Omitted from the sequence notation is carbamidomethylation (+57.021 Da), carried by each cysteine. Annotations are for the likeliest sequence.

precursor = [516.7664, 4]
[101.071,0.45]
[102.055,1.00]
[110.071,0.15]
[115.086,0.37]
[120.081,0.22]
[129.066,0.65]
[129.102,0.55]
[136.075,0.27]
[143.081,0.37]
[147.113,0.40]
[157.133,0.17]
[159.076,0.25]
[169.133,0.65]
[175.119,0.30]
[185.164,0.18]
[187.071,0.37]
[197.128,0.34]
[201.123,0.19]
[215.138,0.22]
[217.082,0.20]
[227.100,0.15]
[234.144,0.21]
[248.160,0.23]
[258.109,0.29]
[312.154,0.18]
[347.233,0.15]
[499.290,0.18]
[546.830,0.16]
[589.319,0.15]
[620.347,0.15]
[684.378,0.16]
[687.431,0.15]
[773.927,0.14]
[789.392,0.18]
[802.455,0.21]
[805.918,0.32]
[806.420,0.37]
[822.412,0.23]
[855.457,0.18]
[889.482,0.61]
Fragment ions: {"y_1+": 147.113, "y_2+": 234.144, "y_3+": 347.233, "y_9++": 546.830, "y_10++": 620.347, "y_11++": 684.378, "y_13++": 805.918, "y_14++": 855.457, "b_2+": 129.066, "b_3+": 258.109, "y_1-H2O+": 129.102, "a_2+": 101.071, "int. PVD": 312.154, "E immonium": 102.055, "H immonium": 110.071, "y_13++ M+1": 806.420}
Assignment: AGEPVDQQM(ox)ELLRPHLSK, probability 0.99
PTMs: oxidation on M9
Monoisotopic mass: 2063.0470 Da
Matched intensity: 46%
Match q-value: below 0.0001
Neutral mass: 2063.036 Da
Order taken from the database: A1-G2, D6-Q7, E10-H15

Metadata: Proteolytic enzyme: trypsin. Mass spectrometer: Orbitrap Exploris 480. Fragmentation method: HCD.